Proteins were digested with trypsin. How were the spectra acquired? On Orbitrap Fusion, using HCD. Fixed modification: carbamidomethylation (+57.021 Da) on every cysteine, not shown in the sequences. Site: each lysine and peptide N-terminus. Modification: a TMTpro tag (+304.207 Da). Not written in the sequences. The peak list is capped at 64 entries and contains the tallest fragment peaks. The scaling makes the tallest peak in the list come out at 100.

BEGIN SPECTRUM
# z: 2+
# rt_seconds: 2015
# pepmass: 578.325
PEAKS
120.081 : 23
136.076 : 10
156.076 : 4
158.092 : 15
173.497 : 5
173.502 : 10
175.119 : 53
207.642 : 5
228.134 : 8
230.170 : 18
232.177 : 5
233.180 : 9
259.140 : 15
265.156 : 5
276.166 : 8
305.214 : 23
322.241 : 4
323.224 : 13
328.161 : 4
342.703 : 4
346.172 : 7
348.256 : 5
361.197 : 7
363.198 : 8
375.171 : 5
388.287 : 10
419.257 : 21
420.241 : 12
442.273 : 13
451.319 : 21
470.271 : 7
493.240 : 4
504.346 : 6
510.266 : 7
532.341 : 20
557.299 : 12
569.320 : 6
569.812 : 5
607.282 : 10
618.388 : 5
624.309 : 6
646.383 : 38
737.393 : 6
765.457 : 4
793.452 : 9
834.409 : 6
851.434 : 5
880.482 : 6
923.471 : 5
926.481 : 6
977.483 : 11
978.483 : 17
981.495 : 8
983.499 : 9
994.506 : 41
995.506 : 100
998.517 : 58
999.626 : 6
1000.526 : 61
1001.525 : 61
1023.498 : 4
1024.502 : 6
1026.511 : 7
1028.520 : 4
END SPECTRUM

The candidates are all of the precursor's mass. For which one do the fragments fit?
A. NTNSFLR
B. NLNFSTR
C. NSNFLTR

The answer is B.

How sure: high
Fragment ions: Imm-F (120.081), y1-NH3 (158.092), y1 (175.119), y2-NH3 (259.140), y2 (276.166), cleaved tag (305.214), y3-NH3 (346.172), y3 (363.198), b1 (419.257), y4-NH3 (493.240), a2 (504.346), y4 (510.266), b2 (532.341), p-H2O^2 (569.320), p-NH3^2 (569.812), y5-NH3 (607.282), a3 (618.388), y5 (624.309), b3 (646.383), y6 (737.393), a4 (765.457), b4 (793.452), b5 (880.482)